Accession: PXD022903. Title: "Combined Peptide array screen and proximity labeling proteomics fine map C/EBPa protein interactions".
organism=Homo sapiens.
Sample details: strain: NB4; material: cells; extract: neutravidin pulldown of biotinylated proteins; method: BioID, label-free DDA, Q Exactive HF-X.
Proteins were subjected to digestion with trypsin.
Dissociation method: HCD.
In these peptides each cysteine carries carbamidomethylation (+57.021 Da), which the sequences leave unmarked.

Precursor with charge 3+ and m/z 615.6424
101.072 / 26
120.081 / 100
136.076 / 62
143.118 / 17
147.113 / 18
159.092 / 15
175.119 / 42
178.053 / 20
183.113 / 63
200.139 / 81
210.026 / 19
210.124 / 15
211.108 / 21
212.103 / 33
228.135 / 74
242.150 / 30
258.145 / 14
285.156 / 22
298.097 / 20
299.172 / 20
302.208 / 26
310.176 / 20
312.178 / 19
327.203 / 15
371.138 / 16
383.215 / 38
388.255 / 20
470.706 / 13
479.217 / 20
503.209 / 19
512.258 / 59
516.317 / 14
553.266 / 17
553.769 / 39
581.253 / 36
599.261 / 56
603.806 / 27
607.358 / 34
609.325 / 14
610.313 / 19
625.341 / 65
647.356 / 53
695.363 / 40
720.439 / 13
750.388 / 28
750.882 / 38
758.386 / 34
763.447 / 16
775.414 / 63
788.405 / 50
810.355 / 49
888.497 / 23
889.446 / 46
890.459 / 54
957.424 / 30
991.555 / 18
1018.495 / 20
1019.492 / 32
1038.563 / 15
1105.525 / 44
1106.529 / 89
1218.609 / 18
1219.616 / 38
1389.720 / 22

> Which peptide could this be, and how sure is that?
CHSLTPNFLQMQLQK
Chance of being right: 0.99

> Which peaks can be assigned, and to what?
147.113,y_1+
388.255,y_3+
516.317,y_4+
647.356,y_5+
775.414,y_6+
888.497,y_7+
298.097,b_2+
599.261,b_5+
810.355,b_7+
957.424,b_8+
479.217,b_8++
258.145,y_2-NH3+
758.386,y_6-NH3+
581.253,b_5-H2O+
470.706,b_8-NH3++
101.072,Q immonium
120.081,F immonium
Apparently also in the isolation window: QVVQGLLSETYLEAHR [z=3] - y_1+ 175.119, b_2+ 228.135, y_2+ 312.178, b_3+ 327.203, y_3+ 383.215, y_4+ 512.258, y_5+ 625.341, y_6+ 788.405, y_8+ 1018.495, y_9+ 1105.525, y_10+ 1218.609